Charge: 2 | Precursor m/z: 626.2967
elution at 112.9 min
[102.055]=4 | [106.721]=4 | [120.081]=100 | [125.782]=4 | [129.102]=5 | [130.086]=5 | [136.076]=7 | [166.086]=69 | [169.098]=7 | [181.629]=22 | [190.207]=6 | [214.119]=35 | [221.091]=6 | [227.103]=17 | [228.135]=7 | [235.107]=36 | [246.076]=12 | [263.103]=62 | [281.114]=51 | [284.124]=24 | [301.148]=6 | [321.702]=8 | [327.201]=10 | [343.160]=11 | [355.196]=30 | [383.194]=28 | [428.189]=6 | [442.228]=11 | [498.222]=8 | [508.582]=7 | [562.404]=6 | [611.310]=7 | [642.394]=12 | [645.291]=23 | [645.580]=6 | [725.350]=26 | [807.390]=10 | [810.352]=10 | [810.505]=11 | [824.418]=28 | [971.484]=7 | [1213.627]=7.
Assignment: VNLDPEGVFDF
Certainty: 99%
Modifications: none | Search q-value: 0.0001 | Precursor neutral mass: 1250.579 Da | Termini: one end was not made by the enzyme | Stretches of unproven order: V1-N2, P5-G7
Fragment annotation:
mz,ion
102.055,immonium E
120.081,immonium F
166.086,y1
214.119,b2
227.103,int(PE)
228.135,int(NL)
263.103,y2-18
281.114,y2
284.124,int(PEG)
327.201,b3
343.160,int(NLD)
383.194,int(PEGV)
428.189,y3
442.228,b4
645.291,int(PEGVFD)
725.350,b7
807.390,b8-17
810.352,y7
824.418,b8
971.484,b9

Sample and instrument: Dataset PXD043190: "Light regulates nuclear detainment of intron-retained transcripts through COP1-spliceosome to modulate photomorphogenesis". Sampled organism(s): Arabidopsis thaliana. Immunoprecipitation of tagged DCS proteins, on-bead Lys-C/trypsin digestion, StageTip cleanup; Easy-nLC 1200 with a 35 cm C18 column, 75 min gradient; Orbitrap Eclipse DDA with HCD fragmentation and ion-trap MS2. The sample: genotype: DCS1 overexpression (YFP tag); treatment: immunoprecipitation bait DCS1 (YFP tag). The proteins had been digested by trypsin. Fragmented using HCD.